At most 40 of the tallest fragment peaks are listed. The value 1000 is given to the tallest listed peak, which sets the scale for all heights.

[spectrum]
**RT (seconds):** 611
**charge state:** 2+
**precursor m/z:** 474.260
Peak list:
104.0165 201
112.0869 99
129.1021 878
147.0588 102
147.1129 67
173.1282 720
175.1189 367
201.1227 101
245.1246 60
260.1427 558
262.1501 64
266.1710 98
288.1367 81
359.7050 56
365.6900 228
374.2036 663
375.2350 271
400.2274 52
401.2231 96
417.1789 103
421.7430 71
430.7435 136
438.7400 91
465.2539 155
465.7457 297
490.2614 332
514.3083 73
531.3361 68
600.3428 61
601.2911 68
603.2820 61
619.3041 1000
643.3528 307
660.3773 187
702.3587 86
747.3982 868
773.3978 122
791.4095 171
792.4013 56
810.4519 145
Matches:
1. SLKEDISR [confident]
Modifications: none; Formula: C39H70N12O15; Monoisotopic mass: 946.5084 Da; Backbone bonds with an ion: 7 of 7
Ions assigned: 112.0869 [imm(R-NH3)], 173.1282 [a2], 175.1189 [y1], 201.1227 [b2], 245.1246 [y2-NH3], 262.1501 [y2], 365.6900 [y6-NH3++], 374.2036 [y6++], 375.2350 [y3], 421.7430 [y7-H2O++], 430.7435 [y7++], 465.2539 [precursor-H2O++], 465.7457 [precursor-NH3++], 490.2614 [y4], 601.2911 [y5-H2O], 619.3041 [y5], 747.3982 [y6], 773.3978 [b7]

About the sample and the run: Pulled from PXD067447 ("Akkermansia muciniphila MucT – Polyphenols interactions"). The sample material stems from Akkermansia muciniphila ATCC BAA-835. The sample: strain: MucT (ATCC BAA-835); material: cells; medium: basal medium; treatment: vehicle control; time: 12 h. Proteins were digested with trypsin. Setup: Orbitrap Exploris 480, HCD.